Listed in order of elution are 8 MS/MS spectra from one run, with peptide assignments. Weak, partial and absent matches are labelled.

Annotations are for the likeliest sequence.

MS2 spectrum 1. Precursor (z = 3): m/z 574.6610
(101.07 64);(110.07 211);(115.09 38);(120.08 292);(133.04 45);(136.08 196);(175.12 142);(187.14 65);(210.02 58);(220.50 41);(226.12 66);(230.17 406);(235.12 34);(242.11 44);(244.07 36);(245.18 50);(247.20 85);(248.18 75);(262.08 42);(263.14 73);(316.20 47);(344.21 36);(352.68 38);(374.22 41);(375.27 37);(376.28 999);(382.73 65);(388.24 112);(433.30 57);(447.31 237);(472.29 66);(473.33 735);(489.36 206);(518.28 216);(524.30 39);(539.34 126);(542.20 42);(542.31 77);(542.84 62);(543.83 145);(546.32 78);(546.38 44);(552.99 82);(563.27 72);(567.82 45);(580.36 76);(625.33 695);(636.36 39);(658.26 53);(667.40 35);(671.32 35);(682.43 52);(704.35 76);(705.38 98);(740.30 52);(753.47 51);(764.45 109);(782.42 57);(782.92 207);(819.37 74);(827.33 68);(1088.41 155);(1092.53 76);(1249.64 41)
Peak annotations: 376.28 -> y1, 473.33 -> y2, 344.21 -> y4++, 580.36 -> y6++, 563.27 -> b2, 518.28 -> b4++, 567.82 -> b5++, 1249.64 -> b6, 625.33 -> b6++, 230.17 -> intact tag
ID: (tmt)-W(diox)DK(tmt)DVDPK(tmt) (probable, 90%)
Share of listed intensity explained: 42%
Stretches of unproven order: W1-D2, K3-D4

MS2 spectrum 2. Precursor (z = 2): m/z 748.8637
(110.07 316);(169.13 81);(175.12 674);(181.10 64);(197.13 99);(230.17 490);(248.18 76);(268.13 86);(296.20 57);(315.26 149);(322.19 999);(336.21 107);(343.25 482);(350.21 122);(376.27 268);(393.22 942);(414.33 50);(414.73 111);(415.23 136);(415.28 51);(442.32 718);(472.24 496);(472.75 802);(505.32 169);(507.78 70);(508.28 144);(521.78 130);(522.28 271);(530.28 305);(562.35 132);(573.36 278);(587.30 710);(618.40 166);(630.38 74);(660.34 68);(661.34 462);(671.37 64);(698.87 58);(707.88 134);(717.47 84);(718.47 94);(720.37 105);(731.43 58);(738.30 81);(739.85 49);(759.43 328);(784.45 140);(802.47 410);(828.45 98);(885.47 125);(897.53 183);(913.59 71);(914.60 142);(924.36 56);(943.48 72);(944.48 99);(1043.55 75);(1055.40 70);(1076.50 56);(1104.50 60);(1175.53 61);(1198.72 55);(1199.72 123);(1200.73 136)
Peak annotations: 175.12 -> y1, 322.19 -> y2, 393.22 -> y3, 530.28 -> y4, 587.30 -> y5, 738.30 -> y6, 924.36 -> y8, 1055.40 -> y9, 343.25 -> b1, 442.32 -> b2, 573.36 -> b3, 630.38 -> b4, 759.43 -> b5, 1104.50 -> b8, 1175.53 -> b9, 315.26 -> a1, 414.33 -> a2, 731.43 -> a5, 1076.50 -> a8, 739.85 -> parent-H2O++, 110.07 -> Imm-H, 230.17 -> intact tag
ID: (tmt)-IVMGEC(triox)GHAFR (probable, 90%)
Share of listed intensity explained: 52%
Stretches of unproven order: none

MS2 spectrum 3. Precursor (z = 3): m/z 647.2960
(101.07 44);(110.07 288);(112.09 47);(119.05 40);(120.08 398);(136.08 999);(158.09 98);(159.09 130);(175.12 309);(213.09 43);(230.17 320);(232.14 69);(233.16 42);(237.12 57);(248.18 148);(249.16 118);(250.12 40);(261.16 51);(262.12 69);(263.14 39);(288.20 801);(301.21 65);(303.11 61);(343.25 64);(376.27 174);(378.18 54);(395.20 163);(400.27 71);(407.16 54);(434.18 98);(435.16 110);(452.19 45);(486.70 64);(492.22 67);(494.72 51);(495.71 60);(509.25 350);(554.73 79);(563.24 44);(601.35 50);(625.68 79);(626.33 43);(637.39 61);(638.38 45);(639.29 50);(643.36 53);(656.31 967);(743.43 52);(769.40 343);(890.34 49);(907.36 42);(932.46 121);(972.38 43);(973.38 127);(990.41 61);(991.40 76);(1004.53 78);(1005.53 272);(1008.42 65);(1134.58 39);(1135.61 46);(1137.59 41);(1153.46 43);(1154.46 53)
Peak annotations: 175.12 -> y1, 232.14 -> y2, 395.20 -> y3, 509.25 -> y4, 656.31 -> y5, 769.40 -> y6, 932.46 -> y7, 452.19 -> b4, 1008.42 -> b9, 378.18 -> y3-NH3, 492.22 -> y4-NH3, 639.29 -> y5-NH3, 434.18 -> b4-H2O, 435.16 -> b4-NH3, 890.34 -> b8-NH3, 990.41 -> b9-H2O, 991.40 -> b9-NH3, 495.71 -> b9-H2O++, 1154.46 -> b10-NH3, 101.07 -> a1, 158.09 -> a2, 213.09 -> int(PD), 233.16 -> int(IF-CO), 261.16 -> int(IF), 262.12 -> int(FN), 110.07 -> Imm-H, 112.09 -> Imm-R-NH3, 120.08 -> Imm-F, 136.08 -> Imm-Y, 159.09 -> Imm-W
ID: QGEHPDWGTYIFNYGR (secure, 99%)
Share of listed intensity explained: 61%
Stretches of unproven order: Q1-H4, P5-T9

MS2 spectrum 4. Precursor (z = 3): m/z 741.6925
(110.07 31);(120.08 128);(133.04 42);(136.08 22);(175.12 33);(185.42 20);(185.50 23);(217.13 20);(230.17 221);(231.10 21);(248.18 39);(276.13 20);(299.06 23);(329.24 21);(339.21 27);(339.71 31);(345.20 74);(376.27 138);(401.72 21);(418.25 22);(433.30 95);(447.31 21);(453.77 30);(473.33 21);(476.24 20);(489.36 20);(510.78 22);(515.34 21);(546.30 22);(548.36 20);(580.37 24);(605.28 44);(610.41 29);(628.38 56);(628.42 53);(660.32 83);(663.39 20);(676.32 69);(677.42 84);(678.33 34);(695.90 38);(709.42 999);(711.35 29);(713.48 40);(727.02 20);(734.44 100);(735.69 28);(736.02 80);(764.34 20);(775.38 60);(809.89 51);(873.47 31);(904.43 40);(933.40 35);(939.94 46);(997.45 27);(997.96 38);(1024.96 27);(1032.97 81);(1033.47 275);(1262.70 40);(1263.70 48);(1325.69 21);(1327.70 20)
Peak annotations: no assignments
ID: unidentified

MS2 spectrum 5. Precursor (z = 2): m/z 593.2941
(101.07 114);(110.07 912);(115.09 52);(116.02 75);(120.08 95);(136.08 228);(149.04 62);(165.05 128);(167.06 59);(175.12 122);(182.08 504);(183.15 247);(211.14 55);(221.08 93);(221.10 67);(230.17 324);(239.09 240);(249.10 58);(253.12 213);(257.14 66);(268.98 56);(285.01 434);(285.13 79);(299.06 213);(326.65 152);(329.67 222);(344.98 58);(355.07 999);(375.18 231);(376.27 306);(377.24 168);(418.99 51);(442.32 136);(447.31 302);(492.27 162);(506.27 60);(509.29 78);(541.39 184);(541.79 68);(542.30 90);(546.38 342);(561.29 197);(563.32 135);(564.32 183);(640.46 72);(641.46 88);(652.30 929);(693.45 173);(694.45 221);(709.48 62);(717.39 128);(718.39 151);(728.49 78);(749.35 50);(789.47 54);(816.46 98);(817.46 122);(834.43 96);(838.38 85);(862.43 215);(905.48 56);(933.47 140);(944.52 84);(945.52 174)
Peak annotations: 182.08 -> y1, 253.12 -> y2, 377.24 -> b1, 492.27 -> b2, 652.30 -> b3, 749.35 -> b4, 862.43 -> b5, 933.47 -> b6, 834.43 -> a5, 905.48 -> a6, 120.08 -> Imm-F, 136.08 -> Imm-Y, 230.17 -> intact tag
ID: (tmt)-FDC(cam)PLAAY (secure, 99%)
Share of listed intensity explained: 27%
Stretches of unproven order: none

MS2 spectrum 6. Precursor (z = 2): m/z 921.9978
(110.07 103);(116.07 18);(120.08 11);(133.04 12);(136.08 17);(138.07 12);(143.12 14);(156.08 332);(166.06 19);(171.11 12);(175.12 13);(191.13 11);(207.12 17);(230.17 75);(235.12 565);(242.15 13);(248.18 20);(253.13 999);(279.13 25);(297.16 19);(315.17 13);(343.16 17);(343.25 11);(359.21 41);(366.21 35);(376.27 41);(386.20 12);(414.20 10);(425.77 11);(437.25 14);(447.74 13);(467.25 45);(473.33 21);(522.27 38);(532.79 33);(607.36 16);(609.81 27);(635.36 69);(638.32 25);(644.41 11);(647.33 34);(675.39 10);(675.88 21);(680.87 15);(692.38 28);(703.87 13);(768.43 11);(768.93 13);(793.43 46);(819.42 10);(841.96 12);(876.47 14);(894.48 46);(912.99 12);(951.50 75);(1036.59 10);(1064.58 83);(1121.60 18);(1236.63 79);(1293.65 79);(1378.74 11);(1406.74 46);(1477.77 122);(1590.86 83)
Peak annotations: 156.08 -> y1, 253.13 -> y2, 366.21 -> y3, 437.25 -> y4, 607.36 -> y6, 359.21 -> b1, 522.27 -> b2, 635.36 -> b3, 692.38 -> b4, 793.43 -> b5, 894.48 -> b6, 951.50 -> b7, 1064.58 -> b8, 1121.60 -> b9, 1236.63 -> b10, 1293.65 -> b11, 1406.74 -> b12, 1477.77 -> b13, 1590.86 -> b14, 138.07 -> y1-H2O, 235.12 -> y2-H2O, 876.47 -> b6-H2O, 1036.59 -> a8, 1378.74 -> a12, 912.99 -> parent-H2O++, 143.12 -> int(LG-CO), 171.11 -> int(LG), 242.15 -> int(GIA), 343.16 -> int(GIGD), 110.07 -> Imm-H, 136.08 -> Imm-Y, 230.17 -> intact tag
ID: (tmt)-EYLGTTGIGDGIAIPH (secure, 99%)
Share of listed intensity explained: 84%
Stretches of unproven order: none

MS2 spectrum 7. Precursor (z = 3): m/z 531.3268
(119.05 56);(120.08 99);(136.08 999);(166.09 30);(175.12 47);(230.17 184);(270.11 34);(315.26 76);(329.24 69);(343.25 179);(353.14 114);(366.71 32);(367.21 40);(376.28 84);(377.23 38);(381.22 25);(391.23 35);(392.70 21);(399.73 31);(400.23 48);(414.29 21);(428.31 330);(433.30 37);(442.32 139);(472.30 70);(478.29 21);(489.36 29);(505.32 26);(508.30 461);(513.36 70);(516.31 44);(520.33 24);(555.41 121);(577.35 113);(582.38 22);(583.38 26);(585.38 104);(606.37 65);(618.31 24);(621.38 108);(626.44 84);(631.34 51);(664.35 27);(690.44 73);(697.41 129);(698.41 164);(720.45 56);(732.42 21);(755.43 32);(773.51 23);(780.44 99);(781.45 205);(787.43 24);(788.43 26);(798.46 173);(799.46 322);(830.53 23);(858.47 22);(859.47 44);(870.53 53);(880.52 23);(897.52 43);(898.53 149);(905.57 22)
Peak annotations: 376.28 -> y1, 433.30 -> y2, 520.33 -> y3, 577.35 -> y4, 381.22 -> y6++, 414.29 -> b2, 513.36 -> b3, 626.44 -> b4, 773.51 -> b5, 830.53 -> b6, 120.08 -> Imm-F, 230.17 -> intact tag
ID: (tmt)-ALVLFGPSGSGK(tmt) with an M+1 precursor (probable, 90%)
Share of listed intensity explained: 13%
Stretches of unproven order: A1-L2, P7-S8

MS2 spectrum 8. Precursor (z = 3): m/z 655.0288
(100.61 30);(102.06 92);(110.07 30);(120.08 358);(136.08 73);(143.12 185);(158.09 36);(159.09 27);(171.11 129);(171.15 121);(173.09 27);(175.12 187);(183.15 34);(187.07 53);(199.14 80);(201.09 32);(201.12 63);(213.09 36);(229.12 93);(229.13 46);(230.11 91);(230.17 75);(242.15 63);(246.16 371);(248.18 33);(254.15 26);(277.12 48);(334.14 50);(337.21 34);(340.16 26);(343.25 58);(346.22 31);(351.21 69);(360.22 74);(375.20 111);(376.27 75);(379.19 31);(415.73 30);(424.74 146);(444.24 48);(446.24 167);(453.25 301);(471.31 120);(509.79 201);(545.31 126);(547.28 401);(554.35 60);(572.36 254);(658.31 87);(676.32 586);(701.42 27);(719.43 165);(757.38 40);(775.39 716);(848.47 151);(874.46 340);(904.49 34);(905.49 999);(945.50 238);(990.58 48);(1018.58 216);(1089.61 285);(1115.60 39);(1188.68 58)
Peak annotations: 175.12 -> y1, 246.16 -> y2, 375.20 -> y3, 446.24 -> y4, 547.28 -> y5, 676.32 -> y6, 775.39 -> y7, 874.46 -> y8, 945.50 -> y9, 1115.60 -> y11, 343.25 -> b1, 471.31 -> b2, 572.36 -> b3, 719.43 -> b4, 848.47 -> b5, 905.49 -> b6, 1018.58 -> b7, 1089.61 -> b8, 1188.68 -> b9, 158.09 -> y1-NH3, 229.13 -> y2-NH3, 658.31 -> y6-H2O, 757.38 -> y7-H2O, 379.19 -> y7-H2O++, 554.35 -> b3-H2O, 701.42 -> b4-H2O, 990.58 -> a7, 143.12 -> int(GL-CO), 171.11 -> int(GL), 171.15 -> int(VV-CO), 173.09 -> int(TA), 187.07 -> int(EG), 199.14 -> int(VV), 201.09 -> int(AE), 201.12 -> int(VE-CO), 229.12 -> int(VE), 230.11 -> int(QT), 242.15 -> int(GLA), 277.12 -> int(FE), 334.14 -> int(FEG), 102.06 -> Imm-E, 120.08 -> Imm-F, 230.17 -> intact tag
ID: (tmt)-LQTFEGLAVVETAEAR (secure, 99%)
Share of listed intensity explained: 83%
Stretches of unproven order: none

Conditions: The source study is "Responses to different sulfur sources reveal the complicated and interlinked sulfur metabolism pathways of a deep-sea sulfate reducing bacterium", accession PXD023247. The sample comes from Oceanidesulfovibrio marinus. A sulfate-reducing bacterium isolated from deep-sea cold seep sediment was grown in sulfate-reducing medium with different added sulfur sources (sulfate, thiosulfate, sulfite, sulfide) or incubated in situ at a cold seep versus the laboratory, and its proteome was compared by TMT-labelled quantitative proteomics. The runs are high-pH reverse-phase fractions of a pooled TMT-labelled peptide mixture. Peptides were generated by digestion with trypsin. Peptides were fragmented with HCD and the spectra were recorded on Q Exactive Plus.